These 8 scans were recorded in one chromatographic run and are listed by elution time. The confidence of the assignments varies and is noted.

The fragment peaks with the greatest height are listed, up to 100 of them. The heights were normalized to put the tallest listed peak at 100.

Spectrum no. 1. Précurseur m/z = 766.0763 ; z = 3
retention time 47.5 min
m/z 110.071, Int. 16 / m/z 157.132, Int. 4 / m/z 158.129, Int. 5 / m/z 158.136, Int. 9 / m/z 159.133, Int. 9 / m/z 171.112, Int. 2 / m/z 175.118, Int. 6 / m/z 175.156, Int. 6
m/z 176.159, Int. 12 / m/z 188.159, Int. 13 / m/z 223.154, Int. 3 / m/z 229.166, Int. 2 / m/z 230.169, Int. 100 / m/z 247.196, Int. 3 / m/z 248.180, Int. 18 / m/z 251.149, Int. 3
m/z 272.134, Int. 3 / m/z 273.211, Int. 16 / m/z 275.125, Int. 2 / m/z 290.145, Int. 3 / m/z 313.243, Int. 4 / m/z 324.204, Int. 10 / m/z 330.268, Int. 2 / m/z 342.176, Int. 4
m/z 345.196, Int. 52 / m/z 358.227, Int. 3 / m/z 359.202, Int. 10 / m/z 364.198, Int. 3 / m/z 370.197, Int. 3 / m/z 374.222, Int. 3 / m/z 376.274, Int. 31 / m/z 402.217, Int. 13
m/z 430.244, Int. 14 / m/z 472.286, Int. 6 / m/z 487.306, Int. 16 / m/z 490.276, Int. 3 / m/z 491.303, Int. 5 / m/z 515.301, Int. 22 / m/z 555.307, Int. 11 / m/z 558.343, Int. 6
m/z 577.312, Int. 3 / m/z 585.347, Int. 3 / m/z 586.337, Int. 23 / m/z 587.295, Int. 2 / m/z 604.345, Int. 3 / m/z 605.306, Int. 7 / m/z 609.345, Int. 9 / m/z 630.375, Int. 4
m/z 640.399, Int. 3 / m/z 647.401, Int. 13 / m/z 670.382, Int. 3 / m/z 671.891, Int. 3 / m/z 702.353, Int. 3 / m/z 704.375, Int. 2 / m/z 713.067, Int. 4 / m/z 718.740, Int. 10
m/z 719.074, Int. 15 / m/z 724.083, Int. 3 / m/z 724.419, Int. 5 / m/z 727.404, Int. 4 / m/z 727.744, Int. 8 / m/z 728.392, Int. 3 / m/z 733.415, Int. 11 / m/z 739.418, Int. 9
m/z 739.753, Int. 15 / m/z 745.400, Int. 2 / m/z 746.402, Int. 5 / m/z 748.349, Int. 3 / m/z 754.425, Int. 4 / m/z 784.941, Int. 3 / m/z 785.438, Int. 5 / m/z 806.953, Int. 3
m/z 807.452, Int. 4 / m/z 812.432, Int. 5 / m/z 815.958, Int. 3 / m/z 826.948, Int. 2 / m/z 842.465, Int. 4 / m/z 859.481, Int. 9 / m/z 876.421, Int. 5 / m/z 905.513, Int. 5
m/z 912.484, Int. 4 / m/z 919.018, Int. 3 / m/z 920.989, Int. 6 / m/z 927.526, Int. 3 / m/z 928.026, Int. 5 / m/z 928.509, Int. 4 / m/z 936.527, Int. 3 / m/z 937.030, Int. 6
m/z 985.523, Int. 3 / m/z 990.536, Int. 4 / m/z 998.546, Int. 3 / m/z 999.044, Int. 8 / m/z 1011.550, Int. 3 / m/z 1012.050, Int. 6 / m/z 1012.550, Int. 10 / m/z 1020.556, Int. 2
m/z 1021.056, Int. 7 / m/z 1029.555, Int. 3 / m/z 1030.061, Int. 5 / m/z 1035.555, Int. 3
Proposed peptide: [+229.1629]-DGLAPEK[+229.1629]TS[+79.9663]PDRDK[+229.1629], 90%; alternatively [+229.1629]-DGLAPEK[+229.1629]T[+79.9663]SPDRDK[+229.1629], 5%
The fragments leave the site open.
Formula: C87[13C]12H166N22[15N]3O34P
Fragment assignments (top candidate): [(376.27, "y1"), (491.30, "y2"), (647.40, "y3"), (324.20, "y3++"), (859.48, "y5"), (430.24, "y5++"), (345.20, "b1"), (402.22, "b2"), (515.30, "b3"), (586.34, "b4"), (812.43, "b6"), (585.35, "b7++"), (630.38, "y3-NH3"), (745.40, "y4-NH3"), (928.51, "y6-H3PO4"), (1029.56, "y7-H3PO4"), (806.95, "y10-H3PO4++"), (927.53, "y13-H3PO4++"), (670.38, "b9-H3PO4++"), (374.22, "a2"), (487.31, "a3"), (558.34, "a4"), (733.42, "prec-H3PO4+++"), (230.17, "tag ion"), (807.45, "y10-H3PO4++ isotope"), (928.03, "y13-H3PO4++ isotope")]

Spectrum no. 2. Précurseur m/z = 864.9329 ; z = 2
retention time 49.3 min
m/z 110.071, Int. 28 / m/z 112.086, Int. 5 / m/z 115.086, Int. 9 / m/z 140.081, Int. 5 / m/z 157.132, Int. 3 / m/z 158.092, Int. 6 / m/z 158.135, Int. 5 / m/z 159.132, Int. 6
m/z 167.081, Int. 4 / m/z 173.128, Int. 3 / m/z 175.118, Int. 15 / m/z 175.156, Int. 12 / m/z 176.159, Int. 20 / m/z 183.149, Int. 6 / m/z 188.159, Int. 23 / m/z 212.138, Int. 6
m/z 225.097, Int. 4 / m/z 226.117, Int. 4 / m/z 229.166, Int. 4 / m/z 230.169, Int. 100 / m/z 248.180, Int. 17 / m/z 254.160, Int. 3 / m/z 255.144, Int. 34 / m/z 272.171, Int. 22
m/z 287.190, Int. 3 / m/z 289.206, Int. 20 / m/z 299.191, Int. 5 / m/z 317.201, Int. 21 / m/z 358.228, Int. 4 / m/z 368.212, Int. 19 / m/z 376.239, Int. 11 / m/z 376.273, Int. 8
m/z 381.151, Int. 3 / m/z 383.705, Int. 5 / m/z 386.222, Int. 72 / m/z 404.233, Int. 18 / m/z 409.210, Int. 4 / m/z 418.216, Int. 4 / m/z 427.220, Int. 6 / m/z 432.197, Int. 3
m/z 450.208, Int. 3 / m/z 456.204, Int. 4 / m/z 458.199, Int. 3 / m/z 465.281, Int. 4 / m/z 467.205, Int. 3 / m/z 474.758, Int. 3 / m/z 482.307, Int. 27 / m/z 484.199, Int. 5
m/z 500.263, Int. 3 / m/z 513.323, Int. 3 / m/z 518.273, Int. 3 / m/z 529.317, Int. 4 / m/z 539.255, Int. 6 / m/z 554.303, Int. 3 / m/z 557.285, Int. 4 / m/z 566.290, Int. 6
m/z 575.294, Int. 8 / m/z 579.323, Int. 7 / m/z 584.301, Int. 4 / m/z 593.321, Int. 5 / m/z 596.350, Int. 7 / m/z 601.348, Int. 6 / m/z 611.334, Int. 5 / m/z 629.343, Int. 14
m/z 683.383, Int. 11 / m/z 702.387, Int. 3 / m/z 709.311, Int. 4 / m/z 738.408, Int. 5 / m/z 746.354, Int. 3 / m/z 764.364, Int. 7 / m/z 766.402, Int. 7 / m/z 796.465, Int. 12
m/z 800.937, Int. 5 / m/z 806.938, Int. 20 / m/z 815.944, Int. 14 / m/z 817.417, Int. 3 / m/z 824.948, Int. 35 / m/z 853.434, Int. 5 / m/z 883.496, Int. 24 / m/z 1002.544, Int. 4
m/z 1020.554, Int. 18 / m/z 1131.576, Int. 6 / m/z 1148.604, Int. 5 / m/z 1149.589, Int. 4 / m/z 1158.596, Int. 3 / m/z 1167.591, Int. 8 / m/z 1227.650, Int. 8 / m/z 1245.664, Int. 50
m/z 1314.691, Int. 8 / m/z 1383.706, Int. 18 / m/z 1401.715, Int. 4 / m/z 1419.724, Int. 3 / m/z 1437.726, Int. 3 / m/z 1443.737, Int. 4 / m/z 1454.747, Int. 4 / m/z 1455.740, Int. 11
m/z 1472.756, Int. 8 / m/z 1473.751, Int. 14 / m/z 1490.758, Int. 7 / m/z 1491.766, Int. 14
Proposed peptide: [+229.1629]-SS[+79.9663]PQHSLSNPLPR, 99%
Formula: C68[13C]4H119N21[15N]O25P
Fragment assignments: [(175.12, "y1"), (272.17, "y2"), (482.31, "y4"), (596.35, "y5"), (683.38, "y6"), (796.47, "y7"), (883.50, "y8"), (1020.55, "y9"), (1148.60, "y10"), (1245.66, "y11"), (317.20, "b1"), (484.20, "b2"), (709.31, "b4"), (467.21, "b6++"), (158.09, "y1-NH3"), (254.16, "y2-H2O"), (255.14, "y2-NH3"), (465.28, "y4-NH3"), (579.32, "y5-NH3"), (1002.54, "y9-H2O"), (1227.65, "y11-H2O"), (1314.69, "y12-H3PO4"), (386.22, "b2-H3PO4"), (611.33, "b4-H3PO4"), (418.22, "b6-H3PO4++"), (458.20, "b6-H2O++"), (474.76, "b7-H3PO4++"), (518.27, "b8-H3PO4++"), (1149.59, "b9-H3PO4"), (575.29, "b9-H3PO4++"), (289.21, "a1"), (456.20, "a2"), (815.94, "prec-H3PO4++"), (225.10, "int(HS)"), (226.12, "int(PQ)"), (450.21, "int(PQHS)"), (110.07, "immonium H"), (112.09, "immonium R-NH3"), (230.17, "tag ion")]

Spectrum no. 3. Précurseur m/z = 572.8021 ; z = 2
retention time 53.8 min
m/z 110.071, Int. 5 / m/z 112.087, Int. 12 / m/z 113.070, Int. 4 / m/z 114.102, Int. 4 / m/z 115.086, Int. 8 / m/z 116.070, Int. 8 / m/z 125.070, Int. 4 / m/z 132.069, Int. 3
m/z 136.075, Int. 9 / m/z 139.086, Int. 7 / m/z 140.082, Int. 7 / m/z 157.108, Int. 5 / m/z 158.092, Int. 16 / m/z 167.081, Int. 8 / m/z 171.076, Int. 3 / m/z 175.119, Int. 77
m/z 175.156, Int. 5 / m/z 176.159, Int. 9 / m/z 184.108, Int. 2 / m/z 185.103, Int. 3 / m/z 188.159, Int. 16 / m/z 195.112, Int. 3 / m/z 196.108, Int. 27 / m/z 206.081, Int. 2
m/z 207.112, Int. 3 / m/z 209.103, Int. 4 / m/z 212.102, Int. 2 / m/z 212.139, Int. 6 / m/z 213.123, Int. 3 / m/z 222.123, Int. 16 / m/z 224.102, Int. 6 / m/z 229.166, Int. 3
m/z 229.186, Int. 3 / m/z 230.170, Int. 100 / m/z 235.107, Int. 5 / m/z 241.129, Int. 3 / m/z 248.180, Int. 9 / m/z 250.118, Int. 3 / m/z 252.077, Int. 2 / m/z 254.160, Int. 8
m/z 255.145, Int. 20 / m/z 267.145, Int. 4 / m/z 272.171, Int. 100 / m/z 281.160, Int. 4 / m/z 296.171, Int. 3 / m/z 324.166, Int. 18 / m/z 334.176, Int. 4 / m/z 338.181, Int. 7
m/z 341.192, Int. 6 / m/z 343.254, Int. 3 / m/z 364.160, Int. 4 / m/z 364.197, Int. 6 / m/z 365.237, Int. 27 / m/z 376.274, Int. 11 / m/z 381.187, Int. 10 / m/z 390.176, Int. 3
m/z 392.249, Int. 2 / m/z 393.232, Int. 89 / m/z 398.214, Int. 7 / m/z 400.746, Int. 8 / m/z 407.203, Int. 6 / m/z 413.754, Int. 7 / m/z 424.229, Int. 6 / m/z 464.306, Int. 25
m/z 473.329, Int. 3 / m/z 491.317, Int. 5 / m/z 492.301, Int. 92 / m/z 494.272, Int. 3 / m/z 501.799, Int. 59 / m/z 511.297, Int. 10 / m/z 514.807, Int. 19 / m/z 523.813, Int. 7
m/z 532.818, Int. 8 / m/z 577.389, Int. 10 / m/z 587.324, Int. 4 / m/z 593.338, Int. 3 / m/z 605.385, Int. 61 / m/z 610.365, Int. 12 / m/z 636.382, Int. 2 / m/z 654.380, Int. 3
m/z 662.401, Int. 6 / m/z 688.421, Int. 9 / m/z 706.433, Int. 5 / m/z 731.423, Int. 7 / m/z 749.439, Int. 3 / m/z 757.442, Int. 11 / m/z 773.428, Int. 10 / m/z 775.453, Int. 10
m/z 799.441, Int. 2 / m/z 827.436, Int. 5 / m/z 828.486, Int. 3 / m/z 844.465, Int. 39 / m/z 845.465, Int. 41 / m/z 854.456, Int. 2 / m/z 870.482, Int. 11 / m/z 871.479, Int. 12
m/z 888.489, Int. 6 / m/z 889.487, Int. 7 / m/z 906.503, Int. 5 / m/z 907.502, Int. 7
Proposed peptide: [+229.1629]-YVLTS[+79.9663]PR, 99%
Formula: C46[13C]4H83N11[15N]O16P
Fragment assignments: [(175.12, "y1"), (272.17, "y2"), (393.23, "b1"), (492.30, "b2"), (605.39, "b3"), (706.43, "b4"), (157.11, "y1-H2O"), (158.09, "y1-NH3"), (254.16, "y2-H2O"), (255.15, "y2-NH3"), (341.19, "y3-H3PO4"), (688.42, "b4-H2O"), (775.45, "b5-H3PO4"), (365.24, "a1"), (464.31, "a2"), (577.39, "a3"), (523.81, "prec-H3PO4++"), (112.09, "immonium R-NH3"), (136.08, "immonium Y"), (230.17, "tag ion")]

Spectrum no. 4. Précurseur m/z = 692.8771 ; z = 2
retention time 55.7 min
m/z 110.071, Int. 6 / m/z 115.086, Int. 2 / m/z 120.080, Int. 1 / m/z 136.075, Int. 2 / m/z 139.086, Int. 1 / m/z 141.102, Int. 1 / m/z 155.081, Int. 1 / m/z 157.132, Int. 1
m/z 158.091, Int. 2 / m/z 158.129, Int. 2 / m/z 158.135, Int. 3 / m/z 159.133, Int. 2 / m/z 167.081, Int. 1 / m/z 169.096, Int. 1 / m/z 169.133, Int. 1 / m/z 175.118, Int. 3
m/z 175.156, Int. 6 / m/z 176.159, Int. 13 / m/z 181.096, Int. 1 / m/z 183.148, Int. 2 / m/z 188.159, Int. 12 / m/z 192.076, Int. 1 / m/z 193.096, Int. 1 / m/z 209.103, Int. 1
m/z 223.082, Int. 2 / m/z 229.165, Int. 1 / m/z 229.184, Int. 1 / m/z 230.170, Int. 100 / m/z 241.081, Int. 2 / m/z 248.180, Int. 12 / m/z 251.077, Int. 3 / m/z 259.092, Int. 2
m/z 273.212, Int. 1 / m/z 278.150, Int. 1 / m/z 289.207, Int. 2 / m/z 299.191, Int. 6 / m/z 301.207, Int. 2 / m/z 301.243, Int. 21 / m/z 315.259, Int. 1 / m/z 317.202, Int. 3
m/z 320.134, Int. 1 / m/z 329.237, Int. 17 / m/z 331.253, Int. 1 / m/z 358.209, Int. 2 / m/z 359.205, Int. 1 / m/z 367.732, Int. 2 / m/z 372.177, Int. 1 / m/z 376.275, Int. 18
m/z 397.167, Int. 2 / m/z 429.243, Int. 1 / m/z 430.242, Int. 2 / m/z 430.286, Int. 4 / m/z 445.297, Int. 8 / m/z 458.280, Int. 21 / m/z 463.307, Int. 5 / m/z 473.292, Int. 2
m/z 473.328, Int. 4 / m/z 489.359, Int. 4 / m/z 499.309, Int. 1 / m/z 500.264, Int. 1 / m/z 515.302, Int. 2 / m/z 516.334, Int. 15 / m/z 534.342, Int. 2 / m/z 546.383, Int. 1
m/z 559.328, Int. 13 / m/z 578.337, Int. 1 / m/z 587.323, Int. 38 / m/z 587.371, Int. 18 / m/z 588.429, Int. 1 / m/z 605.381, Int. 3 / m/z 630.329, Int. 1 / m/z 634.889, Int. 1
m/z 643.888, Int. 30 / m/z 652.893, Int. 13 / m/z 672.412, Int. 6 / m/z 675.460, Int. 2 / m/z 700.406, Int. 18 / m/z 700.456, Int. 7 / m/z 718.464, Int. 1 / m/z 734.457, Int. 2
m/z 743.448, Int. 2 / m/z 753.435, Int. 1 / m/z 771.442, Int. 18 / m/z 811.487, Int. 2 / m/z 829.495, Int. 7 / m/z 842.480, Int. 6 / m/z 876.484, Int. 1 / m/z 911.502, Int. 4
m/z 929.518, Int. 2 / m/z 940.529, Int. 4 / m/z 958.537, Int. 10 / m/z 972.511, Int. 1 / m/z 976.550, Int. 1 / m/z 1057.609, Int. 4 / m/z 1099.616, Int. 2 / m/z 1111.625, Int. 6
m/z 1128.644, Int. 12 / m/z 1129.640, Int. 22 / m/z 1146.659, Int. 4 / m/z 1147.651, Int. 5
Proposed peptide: [+229.1629]-VEEIAAS[+79.9663]K[+229.1629], 99%
Formula: C52[13C]8H104N11[15N]2O21P
Fragment assignments: [(376.28, "y1"), (329.24, "b1"), (458.28, "b2"), (587.32, "b3"), (700.41, "b4"), (771.44, "b5"), (842.48, "b6"), (445.30, "y2-H3PO4"), (516.33, "y3-H3PO4"), (587.37, "y4-H3PO4"), (700.46, "y5-H3PO4"), (829.50, "y6-H3PO4"), (958.54, "y7-H3PO4"), (753.44, "b5-H2O"), (911.50, "b7-H3PO4"), (301.24, "a1"), (430.29, "a2"), (559.33, "a3"), (672.41, "a4"), (743.45, "a5"), (643.89, "prec-H3PO4++"), (241.08, "int(EE-H2O)"), (259.09, "int(EE)"), (372.18, "int(EEI)"), (230.17, "tag ion")]

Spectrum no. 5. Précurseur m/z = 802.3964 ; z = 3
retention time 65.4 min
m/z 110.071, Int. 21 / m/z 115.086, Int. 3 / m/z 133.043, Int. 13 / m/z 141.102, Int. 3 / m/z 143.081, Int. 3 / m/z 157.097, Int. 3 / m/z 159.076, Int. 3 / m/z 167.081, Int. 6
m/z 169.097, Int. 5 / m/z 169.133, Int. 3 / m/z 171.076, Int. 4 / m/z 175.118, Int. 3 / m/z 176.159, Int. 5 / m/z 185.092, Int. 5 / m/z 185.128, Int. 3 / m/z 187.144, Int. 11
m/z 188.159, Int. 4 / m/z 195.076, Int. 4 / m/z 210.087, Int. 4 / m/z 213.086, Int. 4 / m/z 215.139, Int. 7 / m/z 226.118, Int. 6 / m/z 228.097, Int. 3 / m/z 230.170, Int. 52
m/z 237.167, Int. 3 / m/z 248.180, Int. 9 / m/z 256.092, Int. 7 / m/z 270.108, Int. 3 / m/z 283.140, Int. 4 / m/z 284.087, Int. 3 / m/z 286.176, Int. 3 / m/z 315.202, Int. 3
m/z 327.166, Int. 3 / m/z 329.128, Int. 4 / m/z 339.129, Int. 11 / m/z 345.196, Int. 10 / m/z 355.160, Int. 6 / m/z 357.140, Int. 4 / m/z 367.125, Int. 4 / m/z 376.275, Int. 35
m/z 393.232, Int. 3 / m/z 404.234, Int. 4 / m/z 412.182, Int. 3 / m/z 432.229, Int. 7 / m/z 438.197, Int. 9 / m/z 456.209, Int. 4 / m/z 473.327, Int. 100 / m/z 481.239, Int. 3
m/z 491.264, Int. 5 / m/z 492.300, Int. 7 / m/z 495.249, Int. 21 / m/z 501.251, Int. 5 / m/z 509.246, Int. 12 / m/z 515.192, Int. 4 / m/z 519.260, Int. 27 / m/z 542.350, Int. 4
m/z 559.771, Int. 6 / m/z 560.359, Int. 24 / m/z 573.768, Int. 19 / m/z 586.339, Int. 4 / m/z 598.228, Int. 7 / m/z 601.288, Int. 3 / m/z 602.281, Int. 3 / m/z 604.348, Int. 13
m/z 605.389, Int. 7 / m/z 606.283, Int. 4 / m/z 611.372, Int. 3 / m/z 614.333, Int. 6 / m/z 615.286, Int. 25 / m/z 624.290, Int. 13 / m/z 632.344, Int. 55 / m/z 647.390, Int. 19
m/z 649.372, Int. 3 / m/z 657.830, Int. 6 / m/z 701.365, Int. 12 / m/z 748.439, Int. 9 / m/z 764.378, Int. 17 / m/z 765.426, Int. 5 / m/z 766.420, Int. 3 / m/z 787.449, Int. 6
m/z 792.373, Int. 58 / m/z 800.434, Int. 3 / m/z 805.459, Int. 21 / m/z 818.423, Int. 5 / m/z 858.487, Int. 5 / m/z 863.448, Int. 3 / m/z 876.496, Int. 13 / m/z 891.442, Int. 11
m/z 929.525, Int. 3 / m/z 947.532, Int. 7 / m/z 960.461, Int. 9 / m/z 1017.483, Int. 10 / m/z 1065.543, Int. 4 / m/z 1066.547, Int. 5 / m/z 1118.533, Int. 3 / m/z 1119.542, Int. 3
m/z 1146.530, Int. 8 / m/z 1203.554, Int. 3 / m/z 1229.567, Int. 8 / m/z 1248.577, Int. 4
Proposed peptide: [+229.1629]-DSSLC[+57.0215]VS[+79.9663]GETLAAGTSSPK[+229.1629], 99%
Formula: C91[13C]8H168N23[15N]2O39PS
Fragment assignments: [(376.28, "y1"), (473.33, "y2"), (237.17, "y2++"), (560.36, "y3"), (647.39, "y4"), (748.44, "y5"), (805.46, "y6"), (876.50, "y7"), (947.53, "y8"), (345.20, "b1"), (432.23, "b2"), (519.26, "b3"), (632.34, "b4"), (792.37, "b5"), (891.44, "b6"), (542.35, "y3-H2O"), (787.45, "y6-H2O"), (858.49, "y7-H2O"), (929.53, "y8-H2O"), (501.25, "b3-H2O"), (614.33, "b4-H2O"), (960.46, "b7-H3PO4"), (1017.48, "b8-H3PO4"), (1146.53, "b9-H3PO4"), (404.23, "a2"), (491.26, "a3"), (604.35, "a4"), (764.38, "a5"), (863.45, "a6"), (115.09, "int(AA-CO)"), (143.08, "int(AA)"), (157.10, "int(SP-CO)"), (159.08, "int(GT)"), (167.08, "int(SP-H2O)"), (185.09, "int(SP)"), (185.13, "int(LA)"), (187.14, "int(TL-CO)"), (215.14, "int(TL)"), (286.18, "int(TLA)"), (133.04, "immonium C(cam)"), (230.17, "tag ion")]

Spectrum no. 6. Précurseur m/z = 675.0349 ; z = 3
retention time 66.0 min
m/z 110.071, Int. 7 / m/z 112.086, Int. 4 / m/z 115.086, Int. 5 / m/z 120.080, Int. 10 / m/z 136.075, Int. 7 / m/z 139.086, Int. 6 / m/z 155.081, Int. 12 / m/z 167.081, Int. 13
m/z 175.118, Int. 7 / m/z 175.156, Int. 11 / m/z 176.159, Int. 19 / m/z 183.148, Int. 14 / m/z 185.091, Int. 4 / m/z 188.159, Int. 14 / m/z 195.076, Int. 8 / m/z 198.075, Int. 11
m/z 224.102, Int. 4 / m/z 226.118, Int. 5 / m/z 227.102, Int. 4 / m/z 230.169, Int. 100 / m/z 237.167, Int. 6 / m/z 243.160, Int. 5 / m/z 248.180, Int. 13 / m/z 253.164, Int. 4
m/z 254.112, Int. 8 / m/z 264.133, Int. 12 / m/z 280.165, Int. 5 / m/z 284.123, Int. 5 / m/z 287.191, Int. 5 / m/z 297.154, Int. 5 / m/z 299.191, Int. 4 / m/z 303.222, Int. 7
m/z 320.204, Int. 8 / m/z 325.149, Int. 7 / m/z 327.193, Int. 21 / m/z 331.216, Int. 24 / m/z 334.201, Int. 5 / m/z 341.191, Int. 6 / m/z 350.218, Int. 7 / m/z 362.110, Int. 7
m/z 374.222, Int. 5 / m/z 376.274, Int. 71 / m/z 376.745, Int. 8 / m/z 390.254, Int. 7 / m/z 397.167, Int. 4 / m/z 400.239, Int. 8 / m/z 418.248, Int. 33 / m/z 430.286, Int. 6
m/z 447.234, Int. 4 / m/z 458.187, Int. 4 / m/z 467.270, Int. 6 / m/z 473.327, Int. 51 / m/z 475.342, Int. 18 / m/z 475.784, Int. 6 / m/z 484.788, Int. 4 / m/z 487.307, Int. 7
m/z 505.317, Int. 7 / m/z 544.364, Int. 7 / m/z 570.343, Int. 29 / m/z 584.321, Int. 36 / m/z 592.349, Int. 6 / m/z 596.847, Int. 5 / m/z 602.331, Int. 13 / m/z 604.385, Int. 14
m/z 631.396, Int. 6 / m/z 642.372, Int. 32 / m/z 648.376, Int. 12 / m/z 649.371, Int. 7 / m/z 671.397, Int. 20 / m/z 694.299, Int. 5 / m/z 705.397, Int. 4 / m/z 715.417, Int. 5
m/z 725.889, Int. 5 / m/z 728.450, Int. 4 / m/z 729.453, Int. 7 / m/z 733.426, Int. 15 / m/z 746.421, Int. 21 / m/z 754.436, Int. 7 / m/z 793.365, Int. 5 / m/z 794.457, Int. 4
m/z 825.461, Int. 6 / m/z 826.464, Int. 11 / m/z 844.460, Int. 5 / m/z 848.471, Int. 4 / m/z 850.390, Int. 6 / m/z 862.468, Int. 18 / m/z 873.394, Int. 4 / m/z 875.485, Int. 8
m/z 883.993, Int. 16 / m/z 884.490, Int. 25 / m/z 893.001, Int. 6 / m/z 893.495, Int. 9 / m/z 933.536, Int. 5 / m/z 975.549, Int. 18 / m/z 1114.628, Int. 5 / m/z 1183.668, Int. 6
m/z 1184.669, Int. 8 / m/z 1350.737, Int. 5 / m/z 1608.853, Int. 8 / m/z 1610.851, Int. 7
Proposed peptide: [+229.1629]-TSPS[+79.9663]PIRIEEEVK[+229.1629], 99%
Formula: C80[13C]8H150N19[15N]2O30P
Fragment assignments: [(376.27, "y1"), (475.34, "y2"), (604.39, "y3"), (733.43, "y4"), (862.47, "y5"), (975.55, "y6"), (671.40, "y9++"), (331.22, "b1"), (418.25, "b2"), (715.42, "y4-H2O"), (844.46, "y5-H2O"), (1114.63, "y7-NH3"), (754.44, "y11-H3PO4++"), (400.24, "b2-H2O"), (584.32, "b4-H3PO4"), (794.46, "b6-H3PO4"), (475.78, "b7-H3PO4++"), (596.85, "b9-H3PO4++"), (725.89, "b11-H3PO4++"), (303.22, "a1"), (390.25, "a2"), (487.31, "a3"), (642.37, "prec-H3PO4+++"), (362.11, "int(PS[+79.9663]P)"), (112.09, "immonium R-NH3"), (230.17, "tag ion")]

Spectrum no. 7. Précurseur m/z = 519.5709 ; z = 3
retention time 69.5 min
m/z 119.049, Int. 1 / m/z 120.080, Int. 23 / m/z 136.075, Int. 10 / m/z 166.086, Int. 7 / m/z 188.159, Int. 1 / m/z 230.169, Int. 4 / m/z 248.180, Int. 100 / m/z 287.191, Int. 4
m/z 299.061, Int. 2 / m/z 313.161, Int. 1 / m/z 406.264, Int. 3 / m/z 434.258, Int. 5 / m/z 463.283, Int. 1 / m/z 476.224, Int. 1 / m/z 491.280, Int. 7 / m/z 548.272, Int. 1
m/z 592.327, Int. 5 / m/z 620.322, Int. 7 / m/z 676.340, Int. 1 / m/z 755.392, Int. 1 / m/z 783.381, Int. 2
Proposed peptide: [+229.1629]-GFGEYSRS[+79.9663]PTF, 80%; alternatively [+229.1629]-GFGEYS[+79.9663]RSPTF, 15%
The fragments leave the site open.
Fragment assignments (top candidate): [(166.09, "y1"), (287.19, "b1"), (434.26, "b2"), (491.28, "b3"), (620.32, "b4"), (783.38, "b5"), (676.34, "y6-H3PO4"), (548.27, "b8-H3PO4++"), (406.26, "a2"), (463.28, "a3"), (592.33, "a4"), (755.39, "a5"), (120.08, "immonium F"), (136.08, "immonium Y"), (230.17, "tag ion")]

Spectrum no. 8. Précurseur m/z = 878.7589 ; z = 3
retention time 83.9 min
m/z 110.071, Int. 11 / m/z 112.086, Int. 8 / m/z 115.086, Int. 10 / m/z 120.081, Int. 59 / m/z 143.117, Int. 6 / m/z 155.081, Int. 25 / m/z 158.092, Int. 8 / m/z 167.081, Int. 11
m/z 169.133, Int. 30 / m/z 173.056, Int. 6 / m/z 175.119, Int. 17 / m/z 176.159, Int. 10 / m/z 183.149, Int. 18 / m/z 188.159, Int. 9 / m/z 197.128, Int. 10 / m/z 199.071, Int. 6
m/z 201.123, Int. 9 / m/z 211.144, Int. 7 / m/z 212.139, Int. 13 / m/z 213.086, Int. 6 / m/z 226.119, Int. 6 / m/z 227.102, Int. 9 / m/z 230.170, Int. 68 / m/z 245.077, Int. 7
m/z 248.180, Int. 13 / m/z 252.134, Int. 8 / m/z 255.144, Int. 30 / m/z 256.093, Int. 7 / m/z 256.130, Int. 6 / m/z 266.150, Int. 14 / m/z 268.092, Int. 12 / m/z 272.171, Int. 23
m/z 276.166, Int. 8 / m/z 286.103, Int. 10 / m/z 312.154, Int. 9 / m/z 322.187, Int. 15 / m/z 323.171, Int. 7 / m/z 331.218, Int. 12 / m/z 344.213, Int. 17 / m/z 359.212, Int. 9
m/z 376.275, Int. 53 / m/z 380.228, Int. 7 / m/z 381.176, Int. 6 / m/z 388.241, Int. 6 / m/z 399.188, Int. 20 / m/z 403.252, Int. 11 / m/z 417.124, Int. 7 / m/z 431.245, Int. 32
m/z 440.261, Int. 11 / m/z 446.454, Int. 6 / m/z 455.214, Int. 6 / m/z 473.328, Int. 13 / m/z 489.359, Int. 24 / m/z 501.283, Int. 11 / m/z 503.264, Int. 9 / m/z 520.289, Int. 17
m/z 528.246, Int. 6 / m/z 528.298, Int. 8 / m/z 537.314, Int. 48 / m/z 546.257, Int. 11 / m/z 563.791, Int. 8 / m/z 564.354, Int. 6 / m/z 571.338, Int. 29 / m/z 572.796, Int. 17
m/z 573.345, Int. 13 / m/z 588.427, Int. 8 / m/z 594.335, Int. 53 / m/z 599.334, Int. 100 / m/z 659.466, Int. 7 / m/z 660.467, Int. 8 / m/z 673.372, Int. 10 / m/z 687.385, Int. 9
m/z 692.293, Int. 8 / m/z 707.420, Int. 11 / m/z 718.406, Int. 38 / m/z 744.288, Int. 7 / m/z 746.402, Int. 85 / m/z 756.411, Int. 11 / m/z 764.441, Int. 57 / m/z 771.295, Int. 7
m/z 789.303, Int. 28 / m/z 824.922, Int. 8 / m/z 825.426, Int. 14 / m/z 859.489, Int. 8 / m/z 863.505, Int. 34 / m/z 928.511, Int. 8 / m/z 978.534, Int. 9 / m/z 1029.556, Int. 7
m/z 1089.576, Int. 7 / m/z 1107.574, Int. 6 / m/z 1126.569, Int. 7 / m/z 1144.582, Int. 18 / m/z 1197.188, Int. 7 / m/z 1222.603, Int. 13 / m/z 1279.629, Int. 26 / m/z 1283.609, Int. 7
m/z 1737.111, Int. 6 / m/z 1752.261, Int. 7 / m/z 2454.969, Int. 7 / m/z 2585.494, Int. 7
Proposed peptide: [+229.1629]-NSPAFLS[+79.9663]TDLGDEDVGLGPPAPR, 80%; alternatively [+229.1629]-NSPAFLST[+79.9663]DLGDEDVGLGPPAPR, 20%
The fragments leave the site open.
Fragment assignments (top candidate): [(175.12, "y1"), (272.17, "y2"), (440.26, "y4"), (537.31, "y5"), (594.34, "y6"), (707.42, "y7"), (764.44, "y8"), (863.51, "y9"), (978.53, "y10"), (1107.57, "y11"), (1222.60, "y12"), (1279.63, "y13"), (344.21, "b1"), (431.25, "b2"), (528.30, "b3"), (599.33, "b4"), (746.40, "b5"), (859.49, "b6"), (158.09, "y1-NH3"), (255.14, "y2-NH3"), (520.29, "y5-NH3"), (1089.58, "y11-H2O"), (928.51, "b7-H3PO4"), (1029.56, "b8-H3PO4"), (1144.58, "b9-H3PO4"), (403.25, "a2"), (571.34, "a4"), (718.41, "a5"), (155.08, "int(GP)"), (173.06, "int(GD)"), (245.08, "int(DE)"), (252.13, "int(GPP)"), (256.13, "int(SPA)"), (266.15, "int(PPA)"), (323.17, "int(GPPA)"), (417.12, "int(GDED)"), (112.09, "immonium R-NH3"), (120.08, "immonium F"), (230.17, "tag ion")]

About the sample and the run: The specimen is from Homo sapiens. Experimental condition: strain: KKU-100; material: biliary tract cancer cells; extract: IMAC phosphopeptide enrichment. The protease here was trypsin. Acquisition instrument: Q Exactive.